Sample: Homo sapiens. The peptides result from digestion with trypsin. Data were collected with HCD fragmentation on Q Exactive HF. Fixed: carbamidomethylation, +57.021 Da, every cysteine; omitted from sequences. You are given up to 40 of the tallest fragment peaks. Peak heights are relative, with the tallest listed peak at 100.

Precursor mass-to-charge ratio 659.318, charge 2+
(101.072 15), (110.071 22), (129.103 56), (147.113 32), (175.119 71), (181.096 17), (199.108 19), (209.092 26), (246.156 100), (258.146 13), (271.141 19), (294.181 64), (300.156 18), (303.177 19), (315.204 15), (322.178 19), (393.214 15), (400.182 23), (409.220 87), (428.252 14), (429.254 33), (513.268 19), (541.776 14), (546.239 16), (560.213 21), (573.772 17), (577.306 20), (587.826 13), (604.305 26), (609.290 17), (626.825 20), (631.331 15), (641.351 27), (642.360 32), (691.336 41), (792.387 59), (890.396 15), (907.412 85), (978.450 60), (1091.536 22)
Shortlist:
* EPLADTSSNQQK [secure, 99%]
Modifications: none; Elemental formula: C53H88N16O23; Theoretical neutral mass: 1316.6208 Da; Protein match: YLP motif-containing protein 1 (YLPM1, P49750); Protein's organism: Homo sapiens
Ion assignments: 101.072 = imm(Q), 129.103 = y1-H2O, 147.113 = y1, 199.108 = a2, 209.092 = b2-H2O, 258.146 = y2-NH3, 300.156 = internal LAD, 322.178 = b3-H2O, 393.214 = b4-H2O, 604.305 = y5, 609.290 = b6-H2O, 691.336 = y6, 792.387 = y7, 907.412 = y8, 978.450 = y9, 1091.536 = y10